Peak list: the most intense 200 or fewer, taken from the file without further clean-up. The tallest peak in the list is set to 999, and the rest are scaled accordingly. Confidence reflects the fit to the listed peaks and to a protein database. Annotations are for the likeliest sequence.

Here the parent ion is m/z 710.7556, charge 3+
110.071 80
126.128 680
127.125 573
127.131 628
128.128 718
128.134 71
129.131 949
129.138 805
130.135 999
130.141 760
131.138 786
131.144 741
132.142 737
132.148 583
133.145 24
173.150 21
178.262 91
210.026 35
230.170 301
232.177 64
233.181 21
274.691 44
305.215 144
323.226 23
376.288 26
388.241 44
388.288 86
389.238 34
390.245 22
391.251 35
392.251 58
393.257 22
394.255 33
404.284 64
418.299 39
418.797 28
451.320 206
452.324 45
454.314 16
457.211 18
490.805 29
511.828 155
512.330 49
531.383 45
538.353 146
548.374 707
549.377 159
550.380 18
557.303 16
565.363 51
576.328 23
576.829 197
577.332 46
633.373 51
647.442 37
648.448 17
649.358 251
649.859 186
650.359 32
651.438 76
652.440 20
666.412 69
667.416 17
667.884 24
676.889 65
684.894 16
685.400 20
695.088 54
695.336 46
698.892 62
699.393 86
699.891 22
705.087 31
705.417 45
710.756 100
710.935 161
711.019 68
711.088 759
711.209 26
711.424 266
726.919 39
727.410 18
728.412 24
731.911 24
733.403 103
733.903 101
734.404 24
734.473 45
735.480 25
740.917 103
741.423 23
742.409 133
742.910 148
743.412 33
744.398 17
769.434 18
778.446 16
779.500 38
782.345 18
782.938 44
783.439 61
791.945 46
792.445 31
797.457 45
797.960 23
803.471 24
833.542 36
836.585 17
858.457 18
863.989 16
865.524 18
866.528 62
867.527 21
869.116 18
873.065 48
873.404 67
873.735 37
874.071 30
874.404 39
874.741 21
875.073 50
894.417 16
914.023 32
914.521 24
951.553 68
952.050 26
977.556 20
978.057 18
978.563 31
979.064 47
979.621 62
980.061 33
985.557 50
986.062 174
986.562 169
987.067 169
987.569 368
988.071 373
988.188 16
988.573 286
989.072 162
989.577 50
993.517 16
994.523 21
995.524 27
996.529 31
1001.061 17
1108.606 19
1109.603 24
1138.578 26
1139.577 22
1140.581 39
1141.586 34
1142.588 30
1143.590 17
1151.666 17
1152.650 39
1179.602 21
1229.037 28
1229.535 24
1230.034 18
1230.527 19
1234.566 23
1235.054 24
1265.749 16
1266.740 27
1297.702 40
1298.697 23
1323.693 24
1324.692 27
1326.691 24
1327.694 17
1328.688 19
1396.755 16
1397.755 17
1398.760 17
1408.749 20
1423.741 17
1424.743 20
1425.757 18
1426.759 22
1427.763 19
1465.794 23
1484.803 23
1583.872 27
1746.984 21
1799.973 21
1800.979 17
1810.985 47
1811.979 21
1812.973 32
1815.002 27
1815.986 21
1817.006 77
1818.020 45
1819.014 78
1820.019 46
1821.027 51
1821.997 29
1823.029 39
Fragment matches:
y1 +K[TMTpro]: 451.320
y2 +P: 548.374
y2++: 274.691
y3 +V: 647.442
y4 +S: 734.473
y5 +V: 833.542
y7 +C[Carbamidomethyl]D: 1108.606
y10++ +K[TMTpro]AD: 863.989
y10+++: 576.328
b1 +[TMTpro]-V: 404.284
b2 +K[TMTpro]: 836.585
b3++ +A: 454.314
b4++ +D: 511.828
b6 +C[Carbamidomethyl]D: 1297.702
b6++: 649.358
b7++ +V: 698.892
b8++ +S: 742.409
b9++ +V: 791.945
b8-H2O: 1465.794
b8-H2O++: 733.403
b9-H2O++: 782.938
a1: 376.288
precursor+++: 710.756
tag ion: 305.215
tag reporter: 126.128
tag reporter: 127.125
tag reporter: 127.131
tag reporter: 128.128
tag reporter: 128.134
tag reporter: 129.131
tag reporter: 129.138
tag reporter: 130.135
tag reporter: 130.141
tag reporter: 131.138
tag reporter: 131.144
tag reporter: 132.142
tag reporter: 132.148
tag reporter: 133.145
y1 13C: 452.324
b4++ 13C: 512.330
y2 13C: 549.377
y2 13C2: 550.380
y3 13C: 648.448
b6++ 13C: 649.859
b6++ 13C2: 650.359
b7++ 13C: 699.393
b7++ 13C2: 699.891
b8-H2O++ 13C: 733.903
b8-H2O++ 13C2: 734.404
y4 13C: 735.480
b8++ 13C: 742.910
b8++ 13C2: 743.412
b9-H2O++ 13C: 783.439
b9++ 13C: 792.445
y7 13C: 1109.603
b6 13C: 1298.697
Sequence: [TMTpro]-VK[TMTpro]ADC[Carbamidomethyl]DVSVPK[TMTpro] (confidence 99%)
Mods: a TMTpro tag on the N-terminus, a TMTpro tag on K2, carbamidomethylation on C5 and a TMTpro tag on K11
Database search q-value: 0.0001
From protein: AHNAK nucleoprotein (Ahnak, E9Q616)
Protein's organism: Mus musculus
Measured neutral mass: 2129.245 Da
Order not shown by the fragments: C5-D6

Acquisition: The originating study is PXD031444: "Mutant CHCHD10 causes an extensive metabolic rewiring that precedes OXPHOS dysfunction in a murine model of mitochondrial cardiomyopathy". The specimen is from Mus musculus. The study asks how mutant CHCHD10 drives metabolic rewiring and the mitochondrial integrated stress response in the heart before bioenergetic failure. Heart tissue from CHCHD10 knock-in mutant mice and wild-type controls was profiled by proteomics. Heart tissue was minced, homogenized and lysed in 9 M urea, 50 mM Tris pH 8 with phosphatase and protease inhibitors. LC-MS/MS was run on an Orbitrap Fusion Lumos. Sample details: material: heart. Proteins were cut into peptides with trypsin. Fragmentation was carried out by HCD, with Orbitrap Fusion Lumos as the instrument.